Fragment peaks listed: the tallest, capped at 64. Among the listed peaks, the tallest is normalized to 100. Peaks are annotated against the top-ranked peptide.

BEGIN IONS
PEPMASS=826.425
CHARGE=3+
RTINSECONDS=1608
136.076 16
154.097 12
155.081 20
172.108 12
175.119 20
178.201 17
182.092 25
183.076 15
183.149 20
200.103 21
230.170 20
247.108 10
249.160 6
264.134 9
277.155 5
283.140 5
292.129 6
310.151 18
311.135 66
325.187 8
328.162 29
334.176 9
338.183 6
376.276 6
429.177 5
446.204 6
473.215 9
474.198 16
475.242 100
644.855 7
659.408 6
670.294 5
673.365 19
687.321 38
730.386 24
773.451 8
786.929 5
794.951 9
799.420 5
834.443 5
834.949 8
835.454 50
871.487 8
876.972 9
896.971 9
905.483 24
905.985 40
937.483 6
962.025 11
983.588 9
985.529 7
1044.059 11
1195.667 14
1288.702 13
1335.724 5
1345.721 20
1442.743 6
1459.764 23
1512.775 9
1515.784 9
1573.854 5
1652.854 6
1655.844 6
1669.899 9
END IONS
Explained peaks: 175.119 y1+, 338.183 y2+, 475.242 y3+, 687.321 y5+, 1288.702 y8+, 644.855 y8++, 1345.721 y9+, 673.365 y9++, 1459.764 y10+, 730.386 y10++, 786.929 y11++, 1669.899 y12+, 835.454 y12++, 937.483 y14++, 200.103 b2+, 328.162 b3+, 670.294 y5-NH3+, 1442.743 y10-NH3+, 905.483 y14-CH4SO++, 182.092 b2-H2O+, 183.076 b2-NH3+, 310.151 b3-H2O+, 311.135 b3-NH3+, 473.215 b4-H2O+, 474.198 b4-NH3+, 172.108 a2+, 155.081 GP internal, 249.160 YL-CO internal, 264.134 QY-CO internal, 277.155 YL internal, 292.129 QY internal, 325.187 PIN internal, 334.176 YLG internal, 659.408 GPFK[+229.1629] internal, 136.076 imm Y, 230.170 intact tag, 905.985 y14-CH4SO++ isotope
Best candidate: QAQYLGM[+15.9949]PINGPFK[+229.1629]PDHYR (confidence 0.99)
Molecular formula: C110[13C]4H170N29[15N]O30S
Calculated mass: 2476.2524 Da
Precursor neutral mass: 2476.253 Da
Stretches of unproven order: Q1-A2, Y4-L5, G6-M7, P12-K14, P15-D16

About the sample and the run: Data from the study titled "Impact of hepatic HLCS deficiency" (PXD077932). The sample originates from Mus musculus. The sample: run type: fraction series; material: liver; genotype: Hlcs floxed; time: 24 h fasted; tmt mix: eGFP-injected control and iCre-injected Hlcs liver knockout; fraction: 1. The protease used was trypsin. Spectra from Orbitrap Fusion Lumos, fragmentation method HCD.